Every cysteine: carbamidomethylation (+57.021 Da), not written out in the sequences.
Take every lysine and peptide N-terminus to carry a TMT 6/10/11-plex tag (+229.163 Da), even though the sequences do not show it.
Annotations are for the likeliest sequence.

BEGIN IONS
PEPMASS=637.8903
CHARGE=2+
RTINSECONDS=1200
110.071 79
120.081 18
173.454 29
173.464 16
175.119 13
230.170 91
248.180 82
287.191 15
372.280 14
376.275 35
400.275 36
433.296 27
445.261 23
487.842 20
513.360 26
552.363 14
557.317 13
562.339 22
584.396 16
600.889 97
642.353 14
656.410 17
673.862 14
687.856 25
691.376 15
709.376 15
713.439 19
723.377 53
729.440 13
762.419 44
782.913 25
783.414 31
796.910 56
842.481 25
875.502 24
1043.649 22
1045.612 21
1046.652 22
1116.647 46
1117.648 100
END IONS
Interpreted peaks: 376.275 [y1+ +K] | 433.296 [y2+ +G] | 562.339 [y3+ +E] | 691.376 [y4+ +E] | 762.419 [y5+ +A] | 875.502 [y6+ +I] | 287.191 [b1+ +G] | 400.275 [b2+ +L] | 513.360 [b3+ +I] | 584.396 [b4+ +A] | 713.439 [b5+ +E] | 842.481 [b6+ +E] | 372.280 [a2+] | 230.170 [whole tag]
Putative IDs:
  GLIAEEGK, probability 0.99
Modified residues: only the fixed ones
Molecular formula: C51[13C]8H101N11[15N]2O17
Monoisotopic mass: 1273.7647 Da
Error: +1.0 ppm
Explained intensity: 32%
Backbone bonds with an ion: 7 of 7
Protein match: TBC1 domain family member 8B (TBC1D8B, Q0IIM8)
Precursor neutral mass: 1273.766 Da
Order not shown by the fragments: none

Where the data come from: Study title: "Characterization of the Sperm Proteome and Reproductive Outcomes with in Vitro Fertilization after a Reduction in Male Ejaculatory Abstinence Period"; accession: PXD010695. Sample origin: Homo sapiens. Recorded for this sample: material: sperm from semen; clinical group: normal. Digestion: trypsin. MS/MS on Orbitrap Fusion, fragmentation by HCD.